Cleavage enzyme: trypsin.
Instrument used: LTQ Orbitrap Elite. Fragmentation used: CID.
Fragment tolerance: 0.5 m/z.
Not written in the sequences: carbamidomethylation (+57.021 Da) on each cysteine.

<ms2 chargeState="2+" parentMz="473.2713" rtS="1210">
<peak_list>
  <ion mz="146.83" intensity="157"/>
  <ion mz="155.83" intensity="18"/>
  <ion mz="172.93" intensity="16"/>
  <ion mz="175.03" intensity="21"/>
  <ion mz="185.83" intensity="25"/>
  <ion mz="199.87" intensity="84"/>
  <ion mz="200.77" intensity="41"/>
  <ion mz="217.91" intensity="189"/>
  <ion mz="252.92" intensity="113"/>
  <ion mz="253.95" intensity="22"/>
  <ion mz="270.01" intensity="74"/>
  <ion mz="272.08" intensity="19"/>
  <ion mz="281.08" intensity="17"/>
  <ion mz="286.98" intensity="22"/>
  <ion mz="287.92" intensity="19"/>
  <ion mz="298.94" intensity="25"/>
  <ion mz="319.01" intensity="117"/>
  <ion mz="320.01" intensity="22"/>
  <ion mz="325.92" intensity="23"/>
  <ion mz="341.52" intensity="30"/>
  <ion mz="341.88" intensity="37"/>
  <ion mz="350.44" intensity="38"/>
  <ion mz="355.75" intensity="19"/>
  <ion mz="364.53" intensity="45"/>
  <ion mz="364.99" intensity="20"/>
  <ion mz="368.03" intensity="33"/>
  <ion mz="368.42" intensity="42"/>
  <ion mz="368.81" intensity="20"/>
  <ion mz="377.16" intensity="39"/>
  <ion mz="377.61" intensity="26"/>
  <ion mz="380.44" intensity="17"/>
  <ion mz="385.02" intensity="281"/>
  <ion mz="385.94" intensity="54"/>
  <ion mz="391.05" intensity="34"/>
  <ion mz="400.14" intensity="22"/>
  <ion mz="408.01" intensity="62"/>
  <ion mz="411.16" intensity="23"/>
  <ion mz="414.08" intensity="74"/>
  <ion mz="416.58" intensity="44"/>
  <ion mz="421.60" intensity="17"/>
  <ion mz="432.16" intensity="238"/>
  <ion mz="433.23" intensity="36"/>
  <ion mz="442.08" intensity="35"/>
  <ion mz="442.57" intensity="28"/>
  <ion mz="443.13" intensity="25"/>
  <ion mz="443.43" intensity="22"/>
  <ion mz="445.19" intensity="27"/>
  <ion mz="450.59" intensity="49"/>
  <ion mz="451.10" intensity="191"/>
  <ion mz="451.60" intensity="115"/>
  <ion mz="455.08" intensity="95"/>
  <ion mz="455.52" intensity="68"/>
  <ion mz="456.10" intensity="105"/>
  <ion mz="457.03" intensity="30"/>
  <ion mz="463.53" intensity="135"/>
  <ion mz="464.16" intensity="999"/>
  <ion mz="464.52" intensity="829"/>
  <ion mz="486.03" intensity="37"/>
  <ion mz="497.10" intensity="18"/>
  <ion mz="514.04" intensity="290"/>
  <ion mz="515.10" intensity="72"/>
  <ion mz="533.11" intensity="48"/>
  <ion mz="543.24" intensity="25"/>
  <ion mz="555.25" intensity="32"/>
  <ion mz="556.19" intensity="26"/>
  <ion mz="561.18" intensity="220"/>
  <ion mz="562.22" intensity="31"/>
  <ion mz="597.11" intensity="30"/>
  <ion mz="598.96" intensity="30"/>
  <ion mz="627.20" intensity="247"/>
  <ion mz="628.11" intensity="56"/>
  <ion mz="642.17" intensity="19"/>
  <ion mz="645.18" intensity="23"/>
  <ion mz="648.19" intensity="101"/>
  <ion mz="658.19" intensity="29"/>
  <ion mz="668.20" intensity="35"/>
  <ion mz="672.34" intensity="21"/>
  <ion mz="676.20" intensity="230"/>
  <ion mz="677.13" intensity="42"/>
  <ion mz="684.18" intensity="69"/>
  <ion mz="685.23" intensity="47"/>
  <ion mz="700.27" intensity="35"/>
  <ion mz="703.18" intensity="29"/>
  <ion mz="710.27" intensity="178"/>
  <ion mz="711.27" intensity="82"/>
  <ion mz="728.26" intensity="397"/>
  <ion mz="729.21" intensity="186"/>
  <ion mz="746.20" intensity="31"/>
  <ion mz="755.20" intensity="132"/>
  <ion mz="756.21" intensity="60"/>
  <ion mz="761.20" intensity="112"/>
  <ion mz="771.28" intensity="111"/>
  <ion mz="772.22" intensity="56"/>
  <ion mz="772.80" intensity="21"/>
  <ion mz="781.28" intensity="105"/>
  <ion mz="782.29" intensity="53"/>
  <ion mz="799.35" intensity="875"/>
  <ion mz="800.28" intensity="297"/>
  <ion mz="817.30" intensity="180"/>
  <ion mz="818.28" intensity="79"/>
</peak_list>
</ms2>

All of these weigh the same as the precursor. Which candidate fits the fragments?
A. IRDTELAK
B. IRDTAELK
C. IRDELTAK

C; IRDELTAK.

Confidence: confident, 99%
Fragment assignments: 146.83 (y1), 199.87 (y2-H2O), 217.91 (y2), 252.92 (b2-NH3), 270.01 (b2), 319.01 (y3), 368.03 (b3-NH3), 385.02 (b3), 385.94 (b3 13C), 432.16 (y4), 433.23 (y4 13C), 464.16 (prec-H2O²⁺), 514.04 (b4), 515.10 (b4 13C), 543.24 (y5-H2O), 561.18 (y5), 562.22 (y5 13C), 627.20 (b5), 628.11 (b5 13C), 658.19 (y6-H2O), 676.20 (y6), 677.13 (y6 13C), 710.27 (b6-H2O), 728.26 (b6), 729.21 (b6 13C), 781.28 (b7-H2O), 799.35 (b7), 800.28 (b7 13C)